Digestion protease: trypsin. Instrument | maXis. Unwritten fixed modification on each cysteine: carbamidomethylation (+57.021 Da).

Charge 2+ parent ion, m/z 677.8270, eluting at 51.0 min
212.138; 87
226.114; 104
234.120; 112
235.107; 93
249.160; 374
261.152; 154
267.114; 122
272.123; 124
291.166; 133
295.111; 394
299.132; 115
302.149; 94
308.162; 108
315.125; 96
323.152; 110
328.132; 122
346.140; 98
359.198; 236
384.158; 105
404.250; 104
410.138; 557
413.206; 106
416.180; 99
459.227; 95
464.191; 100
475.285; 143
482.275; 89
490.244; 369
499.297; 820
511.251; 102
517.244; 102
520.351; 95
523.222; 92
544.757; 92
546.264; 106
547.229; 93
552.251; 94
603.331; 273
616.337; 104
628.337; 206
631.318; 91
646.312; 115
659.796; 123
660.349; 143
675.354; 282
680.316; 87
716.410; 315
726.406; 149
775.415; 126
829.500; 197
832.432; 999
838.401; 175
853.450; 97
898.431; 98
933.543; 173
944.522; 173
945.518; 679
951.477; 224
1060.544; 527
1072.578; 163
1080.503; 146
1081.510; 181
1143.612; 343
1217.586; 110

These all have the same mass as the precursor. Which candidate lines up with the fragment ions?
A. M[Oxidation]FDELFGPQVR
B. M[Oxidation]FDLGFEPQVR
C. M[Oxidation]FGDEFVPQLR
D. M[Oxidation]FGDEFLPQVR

B, i.e. M[Oxidation]FDLGFEPQVR.

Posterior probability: 99%
Peak assignments: a2+ 267.11, b2+ 295.11, b3-CH4SO+ 346.14, b3+ 410.14, b4-CH4SO+ 459.23, y4-NH3+ 482.28, y4+ 499.30, b4+ 523.22, y5+ 628.34, y6+ 775.42, y7+ 832.43, y8+ 945.52, y9+ 1060.54